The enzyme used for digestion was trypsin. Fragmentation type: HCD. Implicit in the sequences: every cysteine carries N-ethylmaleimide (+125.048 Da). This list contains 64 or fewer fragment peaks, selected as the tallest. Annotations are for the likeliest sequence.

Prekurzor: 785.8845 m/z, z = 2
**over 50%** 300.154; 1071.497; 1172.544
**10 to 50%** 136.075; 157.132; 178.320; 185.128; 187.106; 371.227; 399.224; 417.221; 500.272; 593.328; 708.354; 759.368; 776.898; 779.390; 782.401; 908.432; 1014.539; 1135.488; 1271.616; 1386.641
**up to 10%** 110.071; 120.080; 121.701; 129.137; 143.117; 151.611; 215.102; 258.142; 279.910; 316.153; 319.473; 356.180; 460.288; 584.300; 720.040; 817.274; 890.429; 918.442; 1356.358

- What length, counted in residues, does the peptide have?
  14 residues.

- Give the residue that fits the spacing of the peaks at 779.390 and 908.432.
  The match is glutamate (E): gap 129.042, residue mass 129.043.

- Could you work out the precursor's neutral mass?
  Evaluating 2 × (m/z − 1.00728) gives 1569.754 Da.

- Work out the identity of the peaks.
  y5 = 593.328; y6 = 708.354; y7 = 779.390; y8 = 908.432; y9 = 1071.497; y10 = 1172.544; y11 = 1271.616; y12 = 1386.641; b2 = 185.128; b3 = 300.154; b4 = 399.224; b5 = 500.272; y2-H2O = 258.142; y3-H2O = 371.227; y8-H2O = 890.429; a2 = 157.132; internal DV-CO = 187.106; internal DV = 215.102; imm F = 120.080; imm Y = 136.075

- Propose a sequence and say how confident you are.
  ALDVTYEADGFLEK [99%]

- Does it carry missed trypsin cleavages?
  Missed sites: 0.

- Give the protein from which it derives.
  Myosin 5 (FGENESH: predicted gene_17.57, A0A0K3CQS6, Rhodotorula toruloides), residues 645 to 658; number of other genes with the same peptide: 2.

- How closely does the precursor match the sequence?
  The calculated m/z is 785.8854, so the error is -1.1 ppm.